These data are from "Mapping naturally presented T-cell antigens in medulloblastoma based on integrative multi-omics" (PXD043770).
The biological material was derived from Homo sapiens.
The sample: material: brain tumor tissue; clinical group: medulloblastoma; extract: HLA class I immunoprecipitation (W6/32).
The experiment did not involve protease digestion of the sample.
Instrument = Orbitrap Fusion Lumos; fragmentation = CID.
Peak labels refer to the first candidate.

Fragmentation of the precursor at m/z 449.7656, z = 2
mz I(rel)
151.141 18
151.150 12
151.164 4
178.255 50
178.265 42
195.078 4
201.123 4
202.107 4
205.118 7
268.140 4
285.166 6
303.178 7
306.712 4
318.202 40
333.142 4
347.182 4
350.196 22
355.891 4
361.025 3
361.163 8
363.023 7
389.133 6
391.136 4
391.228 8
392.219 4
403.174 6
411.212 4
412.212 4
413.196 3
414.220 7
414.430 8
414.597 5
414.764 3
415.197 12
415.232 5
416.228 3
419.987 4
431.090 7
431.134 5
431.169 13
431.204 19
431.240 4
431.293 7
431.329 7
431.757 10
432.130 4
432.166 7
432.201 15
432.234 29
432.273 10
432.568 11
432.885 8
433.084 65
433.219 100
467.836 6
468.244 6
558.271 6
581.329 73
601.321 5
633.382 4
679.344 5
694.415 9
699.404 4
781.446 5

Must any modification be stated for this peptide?
None to report.

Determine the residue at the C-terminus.
Valine [V].

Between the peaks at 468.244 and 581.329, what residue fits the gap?
With a residue mass of 113.084, leucine or isoleucine (L/I) matches the gap of 113.085.

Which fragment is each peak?
581.329 (b6), 318.202 (y3), 694.415 (b7), 205.118 (y2), 468.244 (b5), 781.446 (b8)

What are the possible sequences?
AEAPVILSV
Confidence in the match: fairly high

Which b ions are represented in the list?
b5, b6, b7 and b8.

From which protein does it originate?
ADAMTS-like protein 3 (ADAMTSL3, P82987), residues 1281 to 1289.